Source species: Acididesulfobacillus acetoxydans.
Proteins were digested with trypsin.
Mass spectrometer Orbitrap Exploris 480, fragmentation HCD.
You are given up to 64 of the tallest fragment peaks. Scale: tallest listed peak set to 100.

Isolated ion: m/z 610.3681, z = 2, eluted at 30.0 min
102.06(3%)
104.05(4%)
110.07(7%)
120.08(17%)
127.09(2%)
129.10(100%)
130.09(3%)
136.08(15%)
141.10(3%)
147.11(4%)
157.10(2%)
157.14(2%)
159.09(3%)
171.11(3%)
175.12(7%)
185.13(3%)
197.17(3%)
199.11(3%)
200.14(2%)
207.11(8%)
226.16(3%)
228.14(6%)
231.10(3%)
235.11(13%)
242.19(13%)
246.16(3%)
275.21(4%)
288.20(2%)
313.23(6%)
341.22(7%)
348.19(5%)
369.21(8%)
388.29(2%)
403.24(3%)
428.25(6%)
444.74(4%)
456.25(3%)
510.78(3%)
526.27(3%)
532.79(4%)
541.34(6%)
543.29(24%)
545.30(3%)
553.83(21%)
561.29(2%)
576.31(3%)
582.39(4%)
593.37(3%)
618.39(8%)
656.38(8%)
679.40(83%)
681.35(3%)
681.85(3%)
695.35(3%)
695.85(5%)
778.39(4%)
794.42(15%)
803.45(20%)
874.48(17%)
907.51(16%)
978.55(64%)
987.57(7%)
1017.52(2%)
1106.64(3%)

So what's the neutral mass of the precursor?
1218.722 Da, from (m/z − 1.00728) × 2.

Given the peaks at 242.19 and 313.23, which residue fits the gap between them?
Taking the difference yields 71.04, in agreement with alanine (A), residue mass 71.04.

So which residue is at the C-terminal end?
Arginine, symbol R.

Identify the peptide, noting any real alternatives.
1. IKALDPLFFR, probability 0.99

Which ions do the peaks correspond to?
120.08 imm. F, 157.14 AL-CO internal, 175.12 y(1)+, 185.13 AL internal, 200.14 KA internal, 242.19 b(2)+, 313.23 b(3)+, 428.25 KALD internal, 541.34 b(5)+, 553.83 y(9)++, 679.40 y(5)+, 794.42 y(6)+, 907.51 y(7)+, 978.55 y(8)+, 1106.64 y(9)+
Probable second peptide in the scan: YALAFIPAEAR, 2+, precursor 611.34. Ions: 235.11 b(2)+, 246.16 y(2)+, 348.19 b(3)+, 543.29 y(5)+, 656.38 y(6)+, 803.45 y(7)+, 874.48 y(8)+, 987.57 y(9)+